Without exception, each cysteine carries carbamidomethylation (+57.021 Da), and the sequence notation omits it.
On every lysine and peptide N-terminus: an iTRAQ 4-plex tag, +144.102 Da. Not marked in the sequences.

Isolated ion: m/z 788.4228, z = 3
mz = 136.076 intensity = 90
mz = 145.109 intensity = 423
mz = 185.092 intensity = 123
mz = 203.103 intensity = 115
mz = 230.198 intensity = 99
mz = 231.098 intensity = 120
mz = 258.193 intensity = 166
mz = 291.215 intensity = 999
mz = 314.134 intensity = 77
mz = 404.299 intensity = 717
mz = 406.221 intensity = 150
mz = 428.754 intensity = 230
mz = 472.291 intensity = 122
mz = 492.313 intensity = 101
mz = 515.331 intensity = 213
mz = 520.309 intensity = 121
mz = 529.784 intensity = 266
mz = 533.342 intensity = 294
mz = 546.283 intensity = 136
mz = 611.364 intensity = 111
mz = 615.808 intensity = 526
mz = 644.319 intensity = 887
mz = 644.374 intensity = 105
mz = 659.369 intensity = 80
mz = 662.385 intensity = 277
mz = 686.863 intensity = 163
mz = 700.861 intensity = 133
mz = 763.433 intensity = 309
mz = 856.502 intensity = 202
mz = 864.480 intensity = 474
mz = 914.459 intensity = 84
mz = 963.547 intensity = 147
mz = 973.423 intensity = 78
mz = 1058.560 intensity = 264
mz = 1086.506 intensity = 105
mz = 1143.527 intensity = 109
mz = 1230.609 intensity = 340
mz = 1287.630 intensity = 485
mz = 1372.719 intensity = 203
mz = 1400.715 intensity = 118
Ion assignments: 291.215 y1, 404.299 y2, 533.342 y3, 662.385 y4, 763.433 y5, 864.480 y6, 963.547 y7, 258.193 b1, 472.291 b3, 856.502 b6, 428.754 b6++, 1058.560 b8, 529.784 b8++, 1230.609 b10, 615.808 b10++, 1287.630 b11, 644.319 b11++, 1400.715 b12, 700.861 b12++, 515.331 y3-H2O, 644.374 y4-H2O, 611.364 b4-NH3, 230.198 a1, 1372.719 a12, 185.092 int(TT-H2O), 203.103 int(TT), 231.098 int(TE), 145.109 tag ion
Proposed sequence: IVDRIDSDGDGLVTTEELK
Est. probability: 0.99
Formula: C95[13C]6H171N25[15N]2O37; Error: -0.2 ppm; Intensity explained: 87%; Bond coverage: 13 of 18; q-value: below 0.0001; From protein: Reticulocalbin-1 (Rcn1, Q05186); Protein positions: 81-99; Taxon: Mus musculus; Precursor neutral mass: 2362.247 Da; Order not shown by the fragments: V2-D3, R4-D6, S7-D8, G9-D10

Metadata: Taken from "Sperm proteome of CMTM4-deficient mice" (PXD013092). Species sampled: Mus musculus. Experimental condition: material: sperm; itraq mix: Cmtm4 knockout and wild type. enzyme=trypsin. Recorded on Q Exactive.